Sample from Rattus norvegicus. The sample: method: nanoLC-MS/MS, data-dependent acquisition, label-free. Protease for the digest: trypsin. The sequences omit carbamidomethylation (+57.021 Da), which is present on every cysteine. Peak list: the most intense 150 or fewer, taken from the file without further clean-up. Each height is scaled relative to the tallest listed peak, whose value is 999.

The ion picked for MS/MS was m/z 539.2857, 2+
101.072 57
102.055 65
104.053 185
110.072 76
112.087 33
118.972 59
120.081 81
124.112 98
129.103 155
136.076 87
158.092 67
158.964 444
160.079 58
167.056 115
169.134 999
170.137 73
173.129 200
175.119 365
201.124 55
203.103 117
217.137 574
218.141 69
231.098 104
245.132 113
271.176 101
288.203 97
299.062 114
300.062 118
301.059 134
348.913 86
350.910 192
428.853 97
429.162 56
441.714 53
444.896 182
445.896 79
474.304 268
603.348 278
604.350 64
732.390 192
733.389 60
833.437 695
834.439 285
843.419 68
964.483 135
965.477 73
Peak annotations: 175.119 (y1+), 288.203 (y2+), 474.304 (y4+), 603.348 (y5+), 732.390 (y6+), 833.437 (y7+), 964.483 (y8+), 245.132 (b2+), 158.092 (y1-NH3+), 271.176 (y2-NH3+), 217.137 (a2+), 203.103 (TE-CO internal), 231.098 (TE internal), 102.055 (E immonium), 104.053 (M immonium), 112.087 (R-NH3 immonium), 218.141 (a2+ isotope), 604.350 (y5+ isotope), 733.389 (y6+ isotope), 834.439 (y7+ isotope)
Possible sequences:
* LMTEESVIR, very strong, 99%
Formula: C45H80N12O16S
Theoretical neutral mass: 1076.5536 Da
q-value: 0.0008
Protein match: Ethylmalonyl-CoA decarboxylase (Echdc1, Q6AYG5)
Position in protein: 165-173
Organism: Rattus norvegicus
Precursor neutral mass: 1076.557 Da
Stretches of unproven order: S6-V7